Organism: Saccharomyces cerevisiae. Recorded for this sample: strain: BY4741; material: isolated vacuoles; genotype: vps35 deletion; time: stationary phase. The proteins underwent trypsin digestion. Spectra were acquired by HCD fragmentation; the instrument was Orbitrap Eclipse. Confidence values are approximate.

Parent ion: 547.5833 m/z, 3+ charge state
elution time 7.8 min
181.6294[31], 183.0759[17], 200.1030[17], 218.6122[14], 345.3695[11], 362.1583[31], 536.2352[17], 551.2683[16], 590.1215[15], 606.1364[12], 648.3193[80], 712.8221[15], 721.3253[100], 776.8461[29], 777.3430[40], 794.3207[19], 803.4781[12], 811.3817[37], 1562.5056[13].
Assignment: AQGDDTNKYPSETSK, 0.90
Formula: C67H105N19O29
Cleavages seen: 4 of 14
From protein: 3,2-trans-enoyl-CoA isomerase (ECI1, Q05871)
Residues: 78-92
Taxon: Saccharomyces cerevisiae
Residues the ladder does not order: A1-Q2, G3-K8, S11-K15
Fragment matches: 183.08: b2-NH3+, 200.10: b2+, 551.27: y5+, 648.32: y6+, 721.33: y13++, 776.85: y14-NH3++, 777.34: y14-NH3++ M+1, 811.38: y7+